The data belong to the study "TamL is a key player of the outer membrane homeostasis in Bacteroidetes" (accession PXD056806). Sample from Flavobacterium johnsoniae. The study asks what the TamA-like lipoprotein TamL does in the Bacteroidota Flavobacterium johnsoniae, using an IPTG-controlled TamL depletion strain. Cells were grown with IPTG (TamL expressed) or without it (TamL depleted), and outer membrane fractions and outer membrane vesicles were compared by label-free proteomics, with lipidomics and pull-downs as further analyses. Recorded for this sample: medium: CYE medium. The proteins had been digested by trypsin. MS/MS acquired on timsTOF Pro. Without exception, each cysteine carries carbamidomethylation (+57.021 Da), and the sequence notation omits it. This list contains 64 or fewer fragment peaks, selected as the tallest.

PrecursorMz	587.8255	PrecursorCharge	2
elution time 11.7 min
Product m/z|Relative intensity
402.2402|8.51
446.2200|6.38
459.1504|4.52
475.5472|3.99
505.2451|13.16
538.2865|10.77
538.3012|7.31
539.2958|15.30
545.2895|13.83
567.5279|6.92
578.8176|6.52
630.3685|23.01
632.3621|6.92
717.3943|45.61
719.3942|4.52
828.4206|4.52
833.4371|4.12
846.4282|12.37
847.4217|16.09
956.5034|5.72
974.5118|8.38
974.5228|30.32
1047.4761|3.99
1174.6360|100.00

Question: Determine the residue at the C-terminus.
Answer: R = arginine.

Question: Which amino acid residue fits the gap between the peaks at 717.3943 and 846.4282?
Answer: A difference of 129.0339 is observed; it matches glutamate (E), residue mass 129.0426.

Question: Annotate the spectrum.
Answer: {"402.2402": "y3", "446.2200": "internal-TKES", "538.2865": "y9++", "545.2895": "b5", "578.8176": "parent-H2O++", "630.3685": "y5", "717.3943": "y6", "828.4206": "y7-H2O", "846.4282": "y7", "956.5034": "y8-H2O", "974.5228": "y8", "1174.6360": "parent"}

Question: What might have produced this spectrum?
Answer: VTKESEVLNR, probability 99%